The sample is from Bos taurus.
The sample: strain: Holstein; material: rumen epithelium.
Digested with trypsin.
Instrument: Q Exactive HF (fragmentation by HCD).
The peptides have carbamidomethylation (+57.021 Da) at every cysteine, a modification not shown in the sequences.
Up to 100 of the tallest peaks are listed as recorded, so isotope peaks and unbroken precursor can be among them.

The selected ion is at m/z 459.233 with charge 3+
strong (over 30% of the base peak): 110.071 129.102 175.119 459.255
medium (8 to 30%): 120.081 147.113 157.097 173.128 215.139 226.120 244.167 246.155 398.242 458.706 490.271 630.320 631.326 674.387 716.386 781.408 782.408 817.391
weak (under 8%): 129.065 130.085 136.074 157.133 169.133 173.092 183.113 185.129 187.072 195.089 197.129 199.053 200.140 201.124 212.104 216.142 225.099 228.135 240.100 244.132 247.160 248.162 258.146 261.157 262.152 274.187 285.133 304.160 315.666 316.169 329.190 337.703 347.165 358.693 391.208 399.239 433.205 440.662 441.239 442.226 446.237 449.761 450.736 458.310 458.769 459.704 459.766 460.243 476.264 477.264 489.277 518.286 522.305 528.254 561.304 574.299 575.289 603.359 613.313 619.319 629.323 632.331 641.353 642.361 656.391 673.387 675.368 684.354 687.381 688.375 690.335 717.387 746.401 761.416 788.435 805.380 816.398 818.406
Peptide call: EQLSHPAHFGPR
P(correct): 0.99
Modifications: none | Formula: C61H90N20O17 | Intensity explained: 19% | Cleavages seen: 6 of 11 | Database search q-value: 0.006 | Protein match: Small ribosomal subunit protein mS25 (MRPS25, P82669) | Species: Bos taurus | Order not fixed by the main ion series: E1-H5, G10-P11
Peaks accounted for: Imm-H = 110.071 | Imm-F = 120.081 | y1 = 175.119 | b2-H2O = 240.100 | y3 = 329.190 | y7^2 = 391.208 | y4 = 476.264 | y4+i = 477.264 | y5 = 613.313 | y6 = 684.354 | y7 = 781.408 | y7+i = 782.408